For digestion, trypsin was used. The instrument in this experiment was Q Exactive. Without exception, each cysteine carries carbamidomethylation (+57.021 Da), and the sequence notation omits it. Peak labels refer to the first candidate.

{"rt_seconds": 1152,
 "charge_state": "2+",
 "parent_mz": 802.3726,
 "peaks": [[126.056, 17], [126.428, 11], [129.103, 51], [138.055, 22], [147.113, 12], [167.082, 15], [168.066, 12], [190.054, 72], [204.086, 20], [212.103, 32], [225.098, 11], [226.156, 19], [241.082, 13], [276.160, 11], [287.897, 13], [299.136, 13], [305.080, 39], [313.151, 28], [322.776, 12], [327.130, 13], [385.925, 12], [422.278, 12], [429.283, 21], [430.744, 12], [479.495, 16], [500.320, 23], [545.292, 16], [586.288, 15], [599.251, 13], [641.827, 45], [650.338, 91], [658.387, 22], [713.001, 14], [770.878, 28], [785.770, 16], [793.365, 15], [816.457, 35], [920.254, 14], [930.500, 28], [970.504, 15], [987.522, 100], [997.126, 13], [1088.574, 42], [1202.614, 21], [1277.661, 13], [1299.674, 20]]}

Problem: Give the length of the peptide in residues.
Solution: 16 residues in total.

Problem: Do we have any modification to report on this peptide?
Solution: Yes, it carries acetylation on the N-terminus and oxidation on M1.

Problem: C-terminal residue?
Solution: Lysine, i.e. K.

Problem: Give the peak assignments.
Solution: 147.113 y1, 429.283 y4, 500.320 y5, 658.387 y7, 816.457 y9, 930.500 y10, 987.522 y11, 1088.574 y12, 1202.614 y13, 1299.674 y14, 650.338 y14²⁺, 190.054 b1, 305.080 b2, 129.103 y1-H2O, 970.504 y11-NH3, 641.827 y14-NH3²⁺, 241.082 b2-CH4SO, 793.365 prec-H2O²⁺, 212.103 PN internal, 226.156 PK internal, 313.151 PNT internal, 327.130 DPN internal

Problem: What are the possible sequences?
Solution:
1. [Acetyl]-M[Oxidation]DPNTGNSASAAGPKK [secure, 99%]

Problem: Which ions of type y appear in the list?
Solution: y1, y4, y5, y7, y9, y10, y11, y12, y13 and y14.